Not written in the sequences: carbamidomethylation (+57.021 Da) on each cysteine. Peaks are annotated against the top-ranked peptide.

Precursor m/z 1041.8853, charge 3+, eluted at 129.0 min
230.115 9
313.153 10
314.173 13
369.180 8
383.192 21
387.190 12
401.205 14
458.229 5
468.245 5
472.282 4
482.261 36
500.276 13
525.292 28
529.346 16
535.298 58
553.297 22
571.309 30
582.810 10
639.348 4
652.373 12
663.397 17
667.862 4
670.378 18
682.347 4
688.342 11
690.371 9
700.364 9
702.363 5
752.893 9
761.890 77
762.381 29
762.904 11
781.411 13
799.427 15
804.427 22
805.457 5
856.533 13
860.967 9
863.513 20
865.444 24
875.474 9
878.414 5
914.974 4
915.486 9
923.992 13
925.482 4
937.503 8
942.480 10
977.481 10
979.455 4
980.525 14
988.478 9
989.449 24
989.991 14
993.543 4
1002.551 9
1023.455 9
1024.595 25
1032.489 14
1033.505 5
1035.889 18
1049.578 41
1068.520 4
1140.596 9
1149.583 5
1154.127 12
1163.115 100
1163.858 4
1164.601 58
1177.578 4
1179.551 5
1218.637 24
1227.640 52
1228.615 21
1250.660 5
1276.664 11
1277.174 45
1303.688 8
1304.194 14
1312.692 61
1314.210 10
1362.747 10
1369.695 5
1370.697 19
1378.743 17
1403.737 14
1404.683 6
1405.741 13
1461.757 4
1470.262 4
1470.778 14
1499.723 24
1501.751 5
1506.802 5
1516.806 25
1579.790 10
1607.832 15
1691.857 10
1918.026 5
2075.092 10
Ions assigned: 230.12: TQ internal, 314.17: b3, 383.19: b4-H2O, 387.19: ESVA internal, 401.21: b4, 458.23: QTIN(+0.98) internal, 472.28: a5, 482.26: b5-H2O, 500.28: b5, 525.29: y10²⁺, 535.30: y5, 553.30: b6-H2O, 571.31: b6, 582.81: y11²⁺, 639.35: y12²⁺, 652.37: b7-H2O, 663.40: y6, 670.38: b7, 702.36: b14²⁺, 781.41: b8-H2O, 799.43: b8, 804.43: y15²⁺, 860.97: y16²⁺, 863.51: y8, 914.97: b18-H2O²⁺, 923.99: b18²⁺, 937.50: y27³⁺, 980.53: b19²⁺, 993.54: y19-H2O²⁺, 1002.55: y19²⁺, 1035.89: p-H2O³⁺, 1049.58: y10, 1154.13: y22-H2O²⁺, 1163.12: y22²⁺, 1164.60: y11, 1218.64: y23-H2O²⁺, 1227.64: y23²⁺, 1277.17: y24²⁺, 1303.69: y25-H2O²⁺, 1304.19: y25-NH3²⁺, 1312.69: y25²⁺, 1378.74: y13, 1403.74: b14, 1405.74: y27²⁺, 1461.76: y28-NH3²⁺, 1470.26: y28²⁺, 1506.80: y14, 1516.81: b15, 1607.83: y15, 2075.09: b20
Call: AIESVAVEPSHSPVITQTIN(+0.98)GETVKPGPHK, probability 99%
Modified residues: deamidation on N20; Error: +3.0 ppm; Explained intensity: 63%; Measured neutral mass: 3122.634 Da; Order not fixed by the main ion series: A1-I2, P9-H11, S12-V14, G21-E22, T23-V24, P26-K30

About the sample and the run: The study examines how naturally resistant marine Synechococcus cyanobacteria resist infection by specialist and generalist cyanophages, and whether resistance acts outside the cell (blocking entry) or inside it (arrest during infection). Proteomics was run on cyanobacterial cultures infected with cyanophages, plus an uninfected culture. Proteins extracted in 2% SDC with sonication, reduced, alkylated and digested twice with trypsin, desalted on C18 tips; label-free reverse-phase nanoLC (180 min gradient) on a Q Exactive Plus, positive mode, top-10 HCD. Sample conditions: organism: Synechococcus; treatment: cyanophage infection. Cleaved with trypsin. Method used for fragmentation: HCD.